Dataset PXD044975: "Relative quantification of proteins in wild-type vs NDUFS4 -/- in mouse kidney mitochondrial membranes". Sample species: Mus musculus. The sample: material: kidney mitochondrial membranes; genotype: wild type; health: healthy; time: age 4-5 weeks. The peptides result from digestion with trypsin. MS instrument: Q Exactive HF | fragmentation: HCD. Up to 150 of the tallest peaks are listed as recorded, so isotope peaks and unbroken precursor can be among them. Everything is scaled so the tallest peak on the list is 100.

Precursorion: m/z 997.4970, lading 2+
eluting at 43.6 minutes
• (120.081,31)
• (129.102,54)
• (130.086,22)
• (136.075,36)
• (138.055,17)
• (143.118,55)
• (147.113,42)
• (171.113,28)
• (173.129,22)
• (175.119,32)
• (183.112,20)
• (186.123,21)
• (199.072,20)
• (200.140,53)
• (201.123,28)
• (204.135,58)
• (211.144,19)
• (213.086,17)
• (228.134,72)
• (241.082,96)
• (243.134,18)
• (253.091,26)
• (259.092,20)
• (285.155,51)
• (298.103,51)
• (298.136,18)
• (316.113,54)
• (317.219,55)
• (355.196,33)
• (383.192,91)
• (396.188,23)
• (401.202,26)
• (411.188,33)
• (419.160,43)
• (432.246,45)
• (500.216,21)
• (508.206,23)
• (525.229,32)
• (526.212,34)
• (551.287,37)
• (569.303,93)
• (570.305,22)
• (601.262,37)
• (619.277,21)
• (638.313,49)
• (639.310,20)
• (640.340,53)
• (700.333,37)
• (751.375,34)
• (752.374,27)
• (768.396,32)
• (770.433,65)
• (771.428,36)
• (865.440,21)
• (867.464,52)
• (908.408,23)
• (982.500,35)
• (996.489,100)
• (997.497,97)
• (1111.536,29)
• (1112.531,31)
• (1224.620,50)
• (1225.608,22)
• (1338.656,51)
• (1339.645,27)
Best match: EEGLNLNLEDVQAHDLGK
Certainty: 99%
Other contenders: n/a
Calculated monoisotopic mass: 1992.9752 Da
Mass error: +2.1 ppm
Share of listed intensity explained: 65%
Bond coverage: 14 of 17
Neutral mass: 1992.979 Da
Cleavage: one end was not made by the enzyme
Assigned peaks:
p^2+ 997.497
b2-H2O 241.082
y5 569.303
int LN 228.134
y2 204.135
int GL-CO 143.118
y3 317.219
b3 316.113
y1-H2O 129.102
int LN-CO 200.140
y6 640.340
y8 867.464
y12 1338.656
b3-H2O 298.103
int GLN 285.155
y11 1224.620
b6-H2O 638.313
y4 432.246
y1 147.113
y5-H2O 551.287
y9 982.500
b5-NH3 526.212
y7-NH3 751.375
b4-H2O 411.188
b5-H2O 525.229
y7 768.396
y10 13C 1112.531
y10 1111.536
int GL 171.113
y7-NH3 13C 752.374
int HD 253.091
y5 13C 570.305
y1-NH3 130.086
y2-H2O 186.123
b8-H2O 865.440
b2 259.092
b6-H2O 13C 639.310
int LE 243.134